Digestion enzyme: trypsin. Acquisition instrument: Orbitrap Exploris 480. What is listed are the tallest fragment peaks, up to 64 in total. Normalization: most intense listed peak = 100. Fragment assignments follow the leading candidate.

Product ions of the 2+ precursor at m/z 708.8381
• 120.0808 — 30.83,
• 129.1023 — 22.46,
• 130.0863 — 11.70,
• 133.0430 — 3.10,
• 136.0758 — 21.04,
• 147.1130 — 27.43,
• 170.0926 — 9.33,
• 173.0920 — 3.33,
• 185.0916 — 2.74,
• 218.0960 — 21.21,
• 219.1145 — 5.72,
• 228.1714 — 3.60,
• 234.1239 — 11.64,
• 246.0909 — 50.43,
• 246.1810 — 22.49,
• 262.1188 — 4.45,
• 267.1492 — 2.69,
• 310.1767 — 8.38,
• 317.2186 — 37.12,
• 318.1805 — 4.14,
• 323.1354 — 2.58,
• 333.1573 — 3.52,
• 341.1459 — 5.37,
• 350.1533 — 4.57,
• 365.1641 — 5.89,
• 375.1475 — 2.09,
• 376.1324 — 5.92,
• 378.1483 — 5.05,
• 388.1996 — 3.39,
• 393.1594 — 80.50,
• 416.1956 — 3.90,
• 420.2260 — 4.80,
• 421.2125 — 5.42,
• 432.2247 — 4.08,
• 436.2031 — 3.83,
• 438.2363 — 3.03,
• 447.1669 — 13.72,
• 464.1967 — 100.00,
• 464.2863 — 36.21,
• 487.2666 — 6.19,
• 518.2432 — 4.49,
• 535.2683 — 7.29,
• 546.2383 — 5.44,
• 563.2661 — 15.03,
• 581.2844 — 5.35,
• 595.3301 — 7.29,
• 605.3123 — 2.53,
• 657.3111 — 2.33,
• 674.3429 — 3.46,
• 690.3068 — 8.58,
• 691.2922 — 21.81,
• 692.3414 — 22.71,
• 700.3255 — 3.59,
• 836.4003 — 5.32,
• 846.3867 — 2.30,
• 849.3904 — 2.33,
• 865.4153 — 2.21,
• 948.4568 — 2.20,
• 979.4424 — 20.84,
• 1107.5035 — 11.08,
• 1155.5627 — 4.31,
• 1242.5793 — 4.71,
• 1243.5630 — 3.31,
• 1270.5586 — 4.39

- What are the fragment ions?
  147.1130 y(1) +K
310.1767 y(2) +Y
438.2363 y(3) +Q
836.4003 y(6) +PWD
1155.5627 y(8) +YR
262.1188 b(2) +NF
581.2844 b(4) +YR
979.4424 b(7) +PWD
1107.5035 b(8) +Q
1270.5586 b(9) +Y
129.1023 y(1)-H2O
130.0863 y(1)-NH3
420.2260 y(3)-H2O
421.2125 y(3)-NH3
234.1239 a(2)
1242.5793 a(9)
700.3255 prec-NH3++
120.0808 imm F
136.0758 imm Y

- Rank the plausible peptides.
    NFYRPWDQYK - 99%

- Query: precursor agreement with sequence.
  Calculation gives m/z 708.8384, hence an error of -0.4 ppm.

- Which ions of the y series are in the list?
  y1, y2, y3, y6 and y8.

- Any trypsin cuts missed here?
  No missed sites.